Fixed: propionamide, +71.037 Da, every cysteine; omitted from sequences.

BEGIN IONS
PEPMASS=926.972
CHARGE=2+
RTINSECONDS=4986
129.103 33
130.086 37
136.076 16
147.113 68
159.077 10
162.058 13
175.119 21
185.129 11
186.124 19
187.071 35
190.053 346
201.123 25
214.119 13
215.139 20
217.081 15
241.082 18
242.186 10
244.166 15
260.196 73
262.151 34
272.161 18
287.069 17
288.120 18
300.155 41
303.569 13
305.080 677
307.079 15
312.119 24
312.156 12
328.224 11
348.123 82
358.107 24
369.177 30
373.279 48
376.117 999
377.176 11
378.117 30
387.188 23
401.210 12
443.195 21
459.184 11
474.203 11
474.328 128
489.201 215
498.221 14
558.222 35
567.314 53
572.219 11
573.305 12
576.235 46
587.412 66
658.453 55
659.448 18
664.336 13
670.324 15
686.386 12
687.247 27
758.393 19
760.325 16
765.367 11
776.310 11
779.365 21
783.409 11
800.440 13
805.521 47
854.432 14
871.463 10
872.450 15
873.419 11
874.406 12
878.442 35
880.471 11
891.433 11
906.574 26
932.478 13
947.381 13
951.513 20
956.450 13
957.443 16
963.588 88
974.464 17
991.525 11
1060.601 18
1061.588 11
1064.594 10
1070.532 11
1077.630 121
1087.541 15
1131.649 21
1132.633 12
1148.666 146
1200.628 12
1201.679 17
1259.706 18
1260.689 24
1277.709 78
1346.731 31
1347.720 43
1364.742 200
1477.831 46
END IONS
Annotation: {"y1 +K": 147.113, "y2 +L": 260.196, "y3 +L": 373.279, "y4 +T": 474.328, "y5 +L": 587.412, "y6 +A": 658.453, "y7 +F": 805.521, "y8 +T": 906.574, "y9 +G": 963.588, "y10 +N": 1077.630, "y11 +A": 1148.666, "y12 +E": 1277.709, "y13 +S": 1364.742, "y14 +L": 1477.831, "b1 +[Acetyl]-M[Oxidation]": 190.053, "b2 +D": 305.080, "b3 +A": 376.117, "b4 +L": 489.201, "b5 +S": 576.235, "b7 +EA": 776.310, "b9 +NG": 947.381, "y1-H2O": 129.103, "y1-NH3": 130.086, "y2-H2O": 242.186, "y10-NH3": 1060.601, "y11-NH3": 1131.649, "y12-H2O": 1259.706, "y12-NH3": 1260.689, "y13-H2O": 1346.731, "y13-NH3": 1347.720, "b2-CH4SO": 241.082, "b2-H2O": 287.069, "b3-CH4SO": 312.119, "b3-H2O": 358.107, "b5-H2O": 558.222, "a1": 162.058, "a3": 348.123, "internal-GT": 159.077, "internal-AL": 185.129, "internal-DA": 187.071, "internal-LS": 201.123, "internal-LT": 215.139, "internal-SE": 217.081, "internal-ALS": 272.161, "internal-SEA": 288.120, "internal-DAL": 300.155, "internal-LTL": 328.224, "internal-DALS": 387.188}
Peptide matches:
1. [Acetyl]-M[Oxidation]DALSEANGTFALTLLK, 99%
Calculated monoisotopic mass: 1851.9288 Da
Backbone bonds with an ion: 16 of 16
Stretches of unproven order: none

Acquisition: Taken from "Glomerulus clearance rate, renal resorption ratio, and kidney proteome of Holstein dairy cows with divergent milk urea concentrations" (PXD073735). The sample was taken from Bos taurus. Recorded for this sample: strain: German Holstein; material: kidney cortex and medulla; medium: total mixed ration, 15% crude protein. Protease used: trypsin. Instrument used: Q Exactive HF.